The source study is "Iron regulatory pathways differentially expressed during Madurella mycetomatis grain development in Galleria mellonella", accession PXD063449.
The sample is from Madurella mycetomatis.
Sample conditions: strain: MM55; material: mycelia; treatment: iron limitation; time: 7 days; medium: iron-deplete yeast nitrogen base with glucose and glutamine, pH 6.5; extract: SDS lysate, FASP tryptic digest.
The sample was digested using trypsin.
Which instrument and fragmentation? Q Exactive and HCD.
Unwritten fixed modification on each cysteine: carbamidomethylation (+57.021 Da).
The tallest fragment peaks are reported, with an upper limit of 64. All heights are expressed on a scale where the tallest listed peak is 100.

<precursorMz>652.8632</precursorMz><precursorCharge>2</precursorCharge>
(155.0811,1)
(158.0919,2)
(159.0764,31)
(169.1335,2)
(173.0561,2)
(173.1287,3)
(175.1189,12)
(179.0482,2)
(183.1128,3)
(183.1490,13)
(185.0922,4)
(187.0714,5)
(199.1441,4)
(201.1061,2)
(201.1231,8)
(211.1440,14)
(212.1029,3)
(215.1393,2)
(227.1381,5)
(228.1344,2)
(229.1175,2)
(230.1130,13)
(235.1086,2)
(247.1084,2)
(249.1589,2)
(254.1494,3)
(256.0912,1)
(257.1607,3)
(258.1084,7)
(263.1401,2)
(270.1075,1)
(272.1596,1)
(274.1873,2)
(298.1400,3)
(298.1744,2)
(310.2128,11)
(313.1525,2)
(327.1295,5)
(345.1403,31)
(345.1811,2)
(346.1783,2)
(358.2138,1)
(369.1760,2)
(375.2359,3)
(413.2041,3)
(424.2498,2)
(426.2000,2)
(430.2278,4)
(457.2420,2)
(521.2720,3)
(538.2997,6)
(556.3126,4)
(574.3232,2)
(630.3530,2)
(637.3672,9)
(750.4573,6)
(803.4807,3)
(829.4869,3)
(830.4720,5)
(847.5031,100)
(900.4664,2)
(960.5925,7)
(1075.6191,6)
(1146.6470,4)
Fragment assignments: 847.5031 y7; 159.0764 b2; 345.1403 b4; 211.1440 internal IP; 183.1490 internal IP-CO; 230.1130 b3; 175.1189 y1; 310.2128 internal PIV; 637.3672 y5; 201.1231 internal TV; 960.5925 y8; 258.1084 internal AAD; 1075.6191 y9; 538.2997 y4; 750.4573 y6; 830.4720 y7-NH3; 327.1295 b4-H2O; 187.0714 internal AD; 1146.6470 y10; 212.1029 b3-H2O; 183.1128 internal TV-H2O; 829.4869 y7-H2O; 521.2720 y4-NH3; 375.2359 y3; 173.1287 internal TV-CO; 257.1607 y2-NH3; 158.0919 y1-NH3; 574.3232 internal PIVYT; 424.2498 y7++; 229.1175 internal DI; 274.1873 y2; 263.1401 internal VY; 358.2138 y3-NH3
ID: SAADIPIVYTVR, high
Mods: none
Molecular formula: C59H97N15O18
Monoisotopic mass: 1303.7136 Da
Share of listed intensity explained: 83%
Bond coverage: 10 of 11
Source protein: Pentafunctional AROM polypeptide (MMYC01_210504, A0A175VQK6)